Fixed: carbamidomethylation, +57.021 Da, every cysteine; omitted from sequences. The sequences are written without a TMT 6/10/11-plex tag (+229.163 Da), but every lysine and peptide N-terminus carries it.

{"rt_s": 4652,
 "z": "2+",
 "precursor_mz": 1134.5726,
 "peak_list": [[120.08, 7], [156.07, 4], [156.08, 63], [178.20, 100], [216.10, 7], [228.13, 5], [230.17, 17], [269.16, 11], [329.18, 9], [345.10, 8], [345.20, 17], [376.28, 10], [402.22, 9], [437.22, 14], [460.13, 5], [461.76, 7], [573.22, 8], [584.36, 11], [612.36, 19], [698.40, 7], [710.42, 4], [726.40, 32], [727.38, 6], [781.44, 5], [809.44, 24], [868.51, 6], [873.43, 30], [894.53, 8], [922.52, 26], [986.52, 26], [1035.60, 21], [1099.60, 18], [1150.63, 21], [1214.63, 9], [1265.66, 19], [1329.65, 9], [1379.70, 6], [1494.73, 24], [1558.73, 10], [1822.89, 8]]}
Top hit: DGPLNM[Oxidation]ILDDGGDLTNLIH (near certain)
Modifications: oxidation on M6 | Molecular formula: C94[13C]4H159N24[15N]O34S | Error: -0.0 ppm | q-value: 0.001 | Precursor neutral mass: 2267.131 Da | Order taken from the database: P3-L4, G11-D13, L14-L17
Annotated peaks: 156.08: y1, 726.40: b5, 873.43: b6, 986.52: b7, 922.52: b7-CH4SO, 1494.73: b13-CH4SO, 809.44: b6-CH4SO, 1035.60: b8-CH4SO, 1150.63: b9-CH4SO, 1265.66: b10-CH4SO, 612.36: b4, 1099.60: b8, 345.20: b1, 230.17: cleaved tag, 584.36: a4, 269.16: y2, 1558.73: b13, 329.18: LTN internal, 402.22: b2, 1214.63: b9, 1329.65: b10, 1822.89: b16-CH4SO, 345.10: DDGG internal, 698.40: a5, 1379.70: b12-CH4SO, 710.42: y6

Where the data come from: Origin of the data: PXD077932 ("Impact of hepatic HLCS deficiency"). Source species: Mus musculus. Study of how liver-specific loss of the biotin ligase Hlcs, which removes all biotin-dependent carboxylation, changes the liver proteome. Livers of 24 h fasted Hlcs floxed mice injected with eGFP (control) or iCre virus were pooled in one TMT 10-plex set and fractionated into 24 fractions. The enzyme used for digestion was trypsin. Instrument = Orbitrap Fusion Lumos; fragmentation = HCD.